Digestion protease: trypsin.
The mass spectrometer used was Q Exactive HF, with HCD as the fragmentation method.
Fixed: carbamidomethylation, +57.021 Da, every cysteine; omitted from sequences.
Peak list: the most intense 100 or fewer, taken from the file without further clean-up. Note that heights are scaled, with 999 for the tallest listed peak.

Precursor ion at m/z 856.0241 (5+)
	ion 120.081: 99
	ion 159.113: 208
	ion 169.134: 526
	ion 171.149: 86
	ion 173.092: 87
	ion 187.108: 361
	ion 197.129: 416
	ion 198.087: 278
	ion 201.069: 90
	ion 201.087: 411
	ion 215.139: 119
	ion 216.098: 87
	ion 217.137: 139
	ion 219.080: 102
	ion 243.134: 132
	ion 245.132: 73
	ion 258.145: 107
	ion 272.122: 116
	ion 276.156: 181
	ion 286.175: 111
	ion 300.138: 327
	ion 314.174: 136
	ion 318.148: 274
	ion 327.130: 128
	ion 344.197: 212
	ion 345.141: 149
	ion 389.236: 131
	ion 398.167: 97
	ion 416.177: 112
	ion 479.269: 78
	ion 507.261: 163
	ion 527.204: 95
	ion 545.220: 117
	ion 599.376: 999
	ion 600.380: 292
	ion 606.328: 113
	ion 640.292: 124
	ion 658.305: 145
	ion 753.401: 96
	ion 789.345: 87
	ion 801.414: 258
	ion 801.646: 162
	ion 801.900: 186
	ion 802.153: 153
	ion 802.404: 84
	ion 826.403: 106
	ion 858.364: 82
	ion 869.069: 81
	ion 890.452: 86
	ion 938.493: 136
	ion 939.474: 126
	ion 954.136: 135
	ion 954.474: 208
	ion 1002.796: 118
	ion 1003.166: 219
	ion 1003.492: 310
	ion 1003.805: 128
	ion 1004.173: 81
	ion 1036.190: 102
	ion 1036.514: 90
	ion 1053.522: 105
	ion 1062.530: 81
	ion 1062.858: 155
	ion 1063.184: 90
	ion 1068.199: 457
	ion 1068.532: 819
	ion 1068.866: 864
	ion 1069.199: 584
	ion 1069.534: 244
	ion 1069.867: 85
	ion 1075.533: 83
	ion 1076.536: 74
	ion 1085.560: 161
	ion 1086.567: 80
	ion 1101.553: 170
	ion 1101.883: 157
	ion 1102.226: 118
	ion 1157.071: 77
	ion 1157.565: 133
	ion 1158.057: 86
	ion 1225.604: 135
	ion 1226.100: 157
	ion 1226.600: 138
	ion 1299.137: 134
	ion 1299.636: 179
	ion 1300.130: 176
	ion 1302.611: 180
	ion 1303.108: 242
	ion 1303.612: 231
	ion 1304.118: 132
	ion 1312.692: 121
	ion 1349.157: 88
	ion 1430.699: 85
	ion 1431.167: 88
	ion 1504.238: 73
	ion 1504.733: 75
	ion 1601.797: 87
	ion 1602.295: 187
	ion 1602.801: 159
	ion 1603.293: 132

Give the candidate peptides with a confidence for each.
GSAEAELMSVVPVFYVFHYLETGNHWNIFHSDPLIEK, secure, 99%

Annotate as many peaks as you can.
276.156 is y2, 389.236 is y3, 599.376 is y5, 938.493 is y8, 1085.560 is y9, 1312.692 is y11, 1075.533 is y18++, 1157.071 is y19++, 1225.604 is y20++, 1299.137 is y21++, 1601.797 is y26++, 1068.199 is y26+++, 216.098 is b3, 345.141 is b4, 416.177 is b5, 545.220 is b6, 658.305 is b7, 789.345 is b8, 258.145 is y2-H2O, 198.087 is b3-H2O, 327.130 is b4-H2O, 398.167 is b5-H2O, 527.204 is b6-H2O, 640.292 is b7-H2O, 858.364 is b9-H2O, 272.122 is AEA internal, 286.175 is SVV internal, 300.138 is MSV-H2O internal, 314.174 is AEL internal, 318.148 is MSV internal, 344.197 is PVF internal, 507.261 is PVFY internal, 606.328 is PVFYV internal, 753.401 is PVFYVF internal, 120.081 is Imm-F, 600.380 is y5 isotope, 1068.532 is y26+++ isotope, 1068.866 is y26+++ 2nd isotope, 1069.199 is y26+++ 3rd isotope, 1086.567 is y9 isotope, 1157.565 is y19++ isotope, 1158.057 is y19++ 2nd isotope, 1226.100 is y20++ isotope, 1226.600 is y20++ 2nd isotope, 1299.636 is y21++ isotope, 1300.130 is y21++ 2nd isotope, 1602.295 is y26++ isotope, 1602.801 is y26++ 2nd isotope, 1603.293 is y26++ 3rd isotope

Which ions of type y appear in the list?
y2, y3, y5, y8, y9, y11, y18, y19, y20, y21 and y26.

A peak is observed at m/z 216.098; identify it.
For m/z 216.098, the assignment is b3: the first 3 residues (GSA), charge 1+.